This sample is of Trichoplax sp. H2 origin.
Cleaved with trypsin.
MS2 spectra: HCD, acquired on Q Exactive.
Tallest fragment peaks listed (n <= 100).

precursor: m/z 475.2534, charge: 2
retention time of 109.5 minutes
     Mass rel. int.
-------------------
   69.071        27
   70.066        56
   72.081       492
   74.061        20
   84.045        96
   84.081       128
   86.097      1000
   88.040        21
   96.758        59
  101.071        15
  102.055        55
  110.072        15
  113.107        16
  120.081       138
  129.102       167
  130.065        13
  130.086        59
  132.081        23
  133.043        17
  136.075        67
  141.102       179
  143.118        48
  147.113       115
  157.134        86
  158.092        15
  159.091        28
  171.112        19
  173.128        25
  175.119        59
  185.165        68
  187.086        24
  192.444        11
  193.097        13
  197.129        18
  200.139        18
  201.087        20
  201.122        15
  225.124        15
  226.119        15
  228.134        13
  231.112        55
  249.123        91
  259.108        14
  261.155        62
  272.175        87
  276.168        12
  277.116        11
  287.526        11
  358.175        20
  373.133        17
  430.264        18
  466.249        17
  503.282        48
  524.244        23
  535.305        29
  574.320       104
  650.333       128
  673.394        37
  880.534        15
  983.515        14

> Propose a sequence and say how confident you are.
EFVAELNK
Confidence: 0.98

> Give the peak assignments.
72.08 V immonium
84.05 E-H2O immonium
84.08 K-NH3 immonium
86.10 L/I immonium
102.06 a1
120.08 F immonium
129.10 y1-H2O
130.09 y1-NH3
143.12 internal-VA-CO
147.11 y1
171.11 internal-VA
200.14 internal-LN-CO
201.09 internal-AE
228.13 internal-LN
249.12 a2
259.11 b2-H2O
261.16 y2
277.12 b2
358.18 b3-H2O
466.25 parent-H2O++
503.28 y4
574.32 y5
673.39 y6

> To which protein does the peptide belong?
VHS domain-containing protein (TRIADDRAFT_63602, B3RMS9, Trichoplax adhaerens), residues 95 to 102.

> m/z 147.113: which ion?
Ion: y1. m/z: 147.113. Corresponds to the last residue (K), charge 1+.

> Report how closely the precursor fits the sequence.
The mass error is +0.6 ppm, as the calculated m/z is 475.2531.

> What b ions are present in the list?
b2.